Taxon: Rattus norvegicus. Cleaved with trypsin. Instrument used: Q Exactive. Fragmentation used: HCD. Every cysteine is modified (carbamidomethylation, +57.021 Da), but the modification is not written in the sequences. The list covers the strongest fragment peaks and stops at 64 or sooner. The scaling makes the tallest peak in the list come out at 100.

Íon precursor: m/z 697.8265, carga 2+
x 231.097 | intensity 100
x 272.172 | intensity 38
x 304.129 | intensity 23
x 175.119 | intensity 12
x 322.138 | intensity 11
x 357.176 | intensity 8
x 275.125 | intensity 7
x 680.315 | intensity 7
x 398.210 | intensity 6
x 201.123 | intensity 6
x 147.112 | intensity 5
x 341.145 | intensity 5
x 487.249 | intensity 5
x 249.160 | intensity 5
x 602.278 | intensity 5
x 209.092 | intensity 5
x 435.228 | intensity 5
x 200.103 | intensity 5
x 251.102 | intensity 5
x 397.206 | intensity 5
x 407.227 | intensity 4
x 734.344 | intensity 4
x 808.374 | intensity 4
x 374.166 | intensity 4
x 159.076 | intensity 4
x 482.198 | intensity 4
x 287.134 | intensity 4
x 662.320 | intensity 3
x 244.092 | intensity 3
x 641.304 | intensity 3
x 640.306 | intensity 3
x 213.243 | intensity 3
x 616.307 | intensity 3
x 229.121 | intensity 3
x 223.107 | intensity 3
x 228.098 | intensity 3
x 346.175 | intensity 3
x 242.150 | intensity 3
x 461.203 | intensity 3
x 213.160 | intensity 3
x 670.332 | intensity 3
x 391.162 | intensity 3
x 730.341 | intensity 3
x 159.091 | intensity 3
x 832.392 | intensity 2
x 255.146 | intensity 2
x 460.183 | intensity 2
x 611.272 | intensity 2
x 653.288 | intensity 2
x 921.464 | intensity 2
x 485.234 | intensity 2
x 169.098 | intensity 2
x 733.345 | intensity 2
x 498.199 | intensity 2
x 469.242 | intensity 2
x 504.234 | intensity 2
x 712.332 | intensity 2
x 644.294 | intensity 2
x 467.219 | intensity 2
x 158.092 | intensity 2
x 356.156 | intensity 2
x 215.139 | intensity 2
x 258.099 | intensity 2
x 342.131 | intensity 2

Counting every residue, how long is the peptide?
13 residues.

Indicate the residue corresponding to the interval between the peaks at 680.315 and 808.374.
For a gap of 128.059, the match is glutamine (Q), with residue mass 128.059.

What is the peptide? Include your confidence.
ASYISSAQLDQPD (prob. 0.99)

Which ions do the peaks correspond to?
231.097 [y2] | 304.129 [b3-H2O] | 322.138 [b3] | 357.176 [int QLD] | 680.315 [b7] | 201.123 [int IS] | 341.145 [y3-H2O] | 435.228 [b4] | 200.103 [int AQ] | 251.102 [int SY] | 407.227 [a4] | 808.374 [b8] | 374.166 [int SSAQ] | 159.076 [b2] | 287.134 [int SAQ] | 662.320 [b7-H2O] | 244.092 [int DQ] | 223.107 [int SY-CO] | 242.150 [int QL] | 921.464 [b9] | 485.234 [int QLDQ] | 342.131 [y3-NH3]

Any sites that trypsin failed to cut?
Missed cleavages: none.